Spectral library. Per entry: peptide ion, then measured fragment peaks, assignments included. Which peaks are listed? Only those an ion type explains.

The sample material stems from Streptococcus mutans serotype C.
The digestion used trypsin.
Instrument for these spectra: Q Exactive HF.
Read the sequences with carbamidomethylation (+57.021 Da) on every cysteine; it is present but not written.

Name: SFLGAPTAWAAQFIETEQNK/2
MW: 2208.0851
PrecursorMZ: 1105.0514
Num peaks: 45
159.092 4 imm W
171.113 15 internal-LG
181.097 17 internal-PT-18
199.108 10 internal-PT
207.113 37 a2
226.120 4 internal-GAP
235.107 31 b2
252.133 23 internal-APT-18
261.158 18 y2
270.145 25 internal-APT
330.184 10 b3-18
347.169 4 internal-AQF
348.193 7 b3
371.204 11 y3-18
372.190 13 y3-17
387.202 20 b4-18
389.214 16 y3
405.213 16 b4
448.254 20 a5
456.226 12 internal-PTAW
458.239 14 b5-18
476.250 15 b5
518.257 18 y4
527.262 15 internal-PTAWA
598.296 16 internal-PTAWAA
619.306 40 y5
656.334 4 b7-18
727.370 11 b8-18
730.341 7 y6-18
748.346 45 y6
861.432 29 y7
867.426 12 y15^2
1008.492 43 y8
1119.529 17 y9-17
1136.553 28 y9
1190.576 5 y10-17
1207.588 50 y10
1278.633 63 y11
1447.677 5 y12-17
1464.708 51 y12
1535.739 18 y13
1636.780 10 y14
1716.808 11 y15-17
1733.851 100 y15
1861.904 13 y17
How sure: confident, 99%

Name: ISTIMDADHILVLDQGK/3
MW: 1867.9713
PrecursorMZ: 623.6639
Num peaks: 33
129.102 100 y1-18
130.087 29 y1-17
147.113 33 y1
171.077 10 internal-ST-18
173.128 62 a2
183.113 12 b2-18
185.165 12 internal-LV-28
186.124 15 y2-18
187.144 60 internal-TI-28
189.087 11 internal-ST
197.128 13 internal-TI-18
201.124 43 b2
204.134 39 y2
213.160 12 internal-LV
215.139 45 internal-TI
284.161 51 b3-18
302.171 12 b3
314.183 17 y3-18
315.166 35 y3-17
332.192 37 y3
447.218 28 y4
560.300 31 y5
659.371 36 y6
662.344 17 y12^2
727.870 30 y13^2
772.457 64 y7
878.456 18 y16^2
885.537 43 y8
984.449 15 b9
1022.594 13 y9
1097.510 14 b10
1208.646 11 y11
1323.687 13 y12
How sure: confident, 99%

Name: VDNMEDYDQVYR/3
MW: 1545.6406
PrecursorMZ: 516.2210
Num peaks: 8
136.076 100 imm Y
175.119 60 y1
329.145 18 b3
338.181 40 y2
437.252 18 y3
548.282 12 y4-17
565.308 30 y4
680.340 30 y5
How sure: confident, 99%

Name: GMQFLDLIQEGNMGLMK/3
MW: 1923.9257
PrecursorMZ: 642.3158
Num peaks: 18
147.113 43 y1
161.074 46 a2
189.069 13 b2
201.123 60 internal-LD-28
229.118 42 internal-LD
278.153 43 y2
317.128 35 b3
342.203 15 internal-LDL
391.236 11 y3
448.259 58 y4
495.232 37 y9-18^2
579.298 39 y5
692.306 18 b6
750.362 100 y7
805.385 36 b7
879.404 98 y8
990.436 92 y9-17
1007.468 65 y9
How sure: confident, 99%